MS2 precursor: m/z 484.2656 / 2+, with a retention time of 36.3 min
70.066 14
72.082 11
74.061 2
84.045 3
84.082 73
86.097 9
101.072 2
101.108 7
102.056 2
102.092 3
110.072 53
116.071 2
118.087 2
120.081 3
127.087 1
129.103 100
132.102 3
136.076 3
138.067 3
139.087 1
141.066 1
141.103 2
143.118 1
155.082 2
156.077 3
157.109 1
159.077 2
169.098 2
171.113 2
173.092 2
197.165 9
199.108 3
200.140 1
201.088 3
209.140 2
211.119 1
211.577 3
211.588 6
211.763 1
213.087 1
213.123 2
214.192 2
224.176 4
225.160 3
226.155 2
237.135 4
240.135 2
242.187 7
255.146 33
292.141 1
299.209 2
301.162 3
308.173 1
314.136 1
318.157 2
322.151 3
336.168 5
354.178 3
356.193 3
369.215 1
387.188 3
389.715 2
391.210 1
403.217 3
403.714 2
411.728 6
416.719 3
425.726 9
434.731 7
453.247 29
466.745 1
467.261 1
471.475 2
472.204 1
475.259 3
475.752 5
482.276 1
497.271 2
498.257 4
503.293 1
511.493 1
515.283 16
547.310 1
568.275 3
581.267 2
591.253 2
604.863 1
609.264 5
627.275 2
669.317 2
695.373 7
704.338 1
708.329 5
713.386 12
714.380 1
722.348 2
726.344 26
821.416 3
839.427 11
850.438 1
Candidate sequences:
* KLGTDPTHV, 0.99
Modifications: none; Theoretical neutral mass: 966.5134 Da; Intensity explained: 63%; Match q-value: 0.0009; From protein: Vam6/Vps39-like protein (VPS39, Q96JC1); Taxon: Homo sapiens; Measured neutral mass: 966.517 Da; Order not shown by the fragments: none
Fragment annotation: 70.066: immonium P, 72.082: immonium V, 74.061: immonium T, 84.082: immonium K-NH3, 86.097: immonium L/I, 101.108: a(1), 110.072: immonium H, 118.087: y(1), 141.066: internal GT-H2O, 143.118: internal LG-CO, 159.077: internal GT, 171.113: internal LG, 199.108: internal PT, 213.087: internal DP, 214.192: a(2), 224.176: b(2)-H2O, 225.160: b(2)-NH3, 237.135: y(2)-H2O, 242.187: b(2), 255.146: y(2), 299.209: b(3), 314.136: internal TDP, 318.157: internal PTH-H2O, 336.168: internal PTH, 356.193: y(3), 387.188: internal LGTD, 416.719: b(8)-H2O++, 425.726: b(8)++, 453.247: y(4), 475.259: precursor-H2O++, 475.752: precursor-NH3++, 497.271: b(5)-H2O, 498.257: b(5)-NH3, 515.283: b(5), 568.275: y(5), 669.317: y(6), 695.373: b(7)-H2O, 708.329: y(7)-H2O, 713.386: b(7), 726.344: y(7), 821.416: y(8)-H2O, 839.427: y(8), 850.438: b(8)

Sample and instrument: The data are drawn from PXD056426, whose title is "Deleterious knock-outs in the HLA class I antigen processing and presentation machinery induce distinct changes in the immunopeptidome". The sample comes from Homo sapiens. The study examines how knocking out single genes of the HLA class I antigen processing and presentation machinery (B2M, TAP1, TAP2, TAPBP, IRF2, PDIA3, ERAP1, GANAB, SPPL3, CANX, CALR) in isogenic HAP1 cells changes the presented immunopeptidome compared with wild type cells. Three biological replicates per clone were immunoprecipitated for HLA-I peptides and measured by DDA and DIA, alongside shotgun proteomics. Experimental condition: strain: HAP1; material: cultured cells; extract: HLA class I immunopeptides (W6/32 immunoprecipitation). The peptides were measured without protease digestion. The instrument was Q Exactive HF, and the fragmentation method was HCD.